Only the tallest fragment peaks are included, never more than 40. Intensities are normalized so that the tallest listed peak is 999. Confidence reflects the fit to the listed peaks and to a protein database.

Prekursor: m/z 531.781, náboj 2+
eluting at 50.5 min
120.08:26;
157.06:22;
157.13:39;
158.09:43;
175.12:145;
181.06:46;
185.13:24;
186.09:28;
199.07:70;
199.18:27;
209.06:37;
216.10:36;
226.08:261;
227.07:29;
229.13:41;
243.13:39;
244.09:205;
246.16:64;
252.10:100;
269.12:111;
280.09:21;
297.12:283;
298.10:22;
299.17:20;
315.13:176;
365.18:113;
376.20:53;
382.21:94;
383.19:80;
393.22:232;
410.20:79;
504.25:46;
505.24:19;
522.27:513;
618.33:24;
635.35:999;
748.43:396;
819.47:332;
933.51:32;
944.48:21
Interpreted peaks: 175.12 = y1, 246.16 = y2, 393.22 = y3, 522.27 = y4, 635.35 = y5, 748.43 = y6, 819.47 = y7, 933.51 = y8, 244.09 = b2, 315.13 = b3, 158.09 = y1-NH3, 229.13 = y2-NH3, 376.20 = y3-NH3, 504.25 = y4-H2O, 505.24 = y4-NH3, 618.33 = y5-NH3, 226.08 = b2-H2O, 227.07 = b2-NH3, 297.12 = b3-H2O, 298.10 = b3-NH3, 410.20 = b4-H2O, 216.10 = a2, 157.13 = int. AL-CO, 185.13 = int. AL, 186.09 = int. NA, 243.13 = int. LE, 299.17 = int. NAL, 120.08 = imm. F
Rank 1: ENALLEFAR
Certainty: 0.99
PTMs: none
Monoisotopic mass: 1061.5506 Da
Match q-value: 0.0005
Measured neutral mass: 1061.547 Da
Stretches of unproven order: none

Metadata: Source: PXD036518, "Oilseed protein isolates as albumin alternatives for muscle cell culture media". The sample: organism: Brassica napus; material: rapeseed protein isolate; extract: alkaline extraction, acid precipitation, soluble at pH 7.2, ultrafiltration 3 kDa. The enzyme used for digestion was trypsin. The instrument was Orbitrap Exploris 480, and the fragmentation method was HCD.